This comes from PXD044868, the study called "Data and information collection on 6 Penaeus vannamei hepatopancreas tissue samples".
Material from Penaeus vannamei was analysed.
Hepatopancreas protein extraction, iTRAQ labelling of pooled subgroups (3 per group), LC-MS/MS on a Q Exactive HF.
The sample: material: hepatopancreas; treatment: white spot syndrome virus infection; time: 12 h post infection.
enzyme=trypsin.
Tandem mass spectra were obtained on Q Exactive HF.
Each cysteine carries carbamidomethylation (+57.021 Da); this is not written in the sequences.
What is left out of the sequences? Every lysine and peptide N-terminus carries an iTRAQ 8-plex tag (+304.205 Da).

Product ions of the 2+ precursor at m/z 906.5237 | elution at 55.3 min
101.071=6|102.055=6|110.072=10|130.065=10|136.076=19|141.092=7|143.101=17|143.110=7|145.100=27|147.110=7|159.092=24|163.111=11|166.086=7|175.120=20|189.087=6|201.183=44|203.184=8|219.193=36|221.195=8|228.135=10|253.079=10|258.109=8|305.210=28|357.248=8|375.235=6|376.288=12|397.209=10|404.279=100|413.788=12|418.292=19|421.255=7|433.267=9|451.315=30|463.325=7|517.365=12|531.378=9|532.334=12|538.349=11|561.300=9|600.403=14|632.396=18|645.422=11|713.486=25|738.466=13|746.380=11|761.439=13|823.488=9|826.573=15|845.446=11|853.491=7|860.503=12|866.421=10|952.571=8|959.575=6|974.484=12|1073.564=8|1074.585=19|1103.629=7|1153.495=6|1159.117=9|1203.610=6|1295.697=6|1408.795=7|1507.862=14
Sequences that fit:
1. VIDEVVDSLSK	highly likely
Modifications: only the fixed ones
Monoisotopic mass: 1811.0502 Da
Intensity explained: 35%
Bonds covered: 9 of 10
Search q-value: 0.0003
Annotation: 404.279 (b1), 451.315 (y1), 305.210 (intact tag), 1074.585 (b7), 632.396 (b3), 761.439 (b4), 738.466 (y4), 860.503 (b5), 517.365 (b2), 376.288 (a1), 538.349 (y2), 952.571 (y6), 1408.795 (y10), 853.491 (y5), 959.575 (b6), 1295.697 (y9), 102.055 (imm(E))